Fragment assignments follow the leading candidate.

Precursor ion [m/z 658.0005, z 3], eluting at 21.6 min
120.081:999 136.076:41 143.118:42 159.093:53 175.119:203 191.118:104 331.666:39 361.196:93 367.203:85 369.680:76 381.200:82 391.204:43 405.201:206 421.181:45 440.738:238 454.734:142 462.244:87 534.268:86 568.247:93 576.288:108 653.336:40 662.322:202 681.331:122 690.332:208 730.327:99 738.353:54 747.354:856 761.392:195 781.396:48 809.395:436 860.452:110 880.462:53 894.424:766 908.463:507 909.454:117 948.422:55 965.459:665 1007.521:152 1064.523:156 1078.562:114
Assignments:
mz,ion
120.08,imm(F)
747.35,y6
894.42,y7
965.46,y8
908.46,b9
809.40,b8
690.33,y5
405.20,b8^2+
175.12,y1
1064.52,y9
1007.52,b10
454.73,b9^2+
681.33,b6
1078.56,b11
576.29,y4
730.33,y6-NH3
361.20,y2
568.25,b5
462.24,y3
534.27,int. PDAHL
369.68,b7^2+
948.42,y8-NH3
738.35,b7
159.09,imm(W)
880.46,a9
781.40,a8
421.18,int. PDAH
653.34,a6
Top candidate: FPDAHLGAVVAFGNNTWR
Match probability: 99%
Modifications: none
Calculated mass: 1970.9751 Da
Bonds covered: 13 of 17
Protein's organism: Escherichia coli
Observed mass: 1970.980 Da

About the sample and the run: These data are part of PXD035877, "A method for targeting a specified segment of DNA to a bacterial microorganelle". organism=Escherichia coli. Conditions of this sample: strain: JW0336 (Keio collection, lacI deletion); material: affinity-purified Pdu microcompartments; treatment: L-arabinose induction; dose: 0.4% L-arabinose; time: 1 h induction; medium: M9 minimal medium with 0.2% glucose; extract: SDS-PAGE gel band tryptic digest; method: nanoLC C18, solariX XR FT-ICR, HCD MS/MS. The proteins underwent trypsin digestion. Fragmentation | HCD.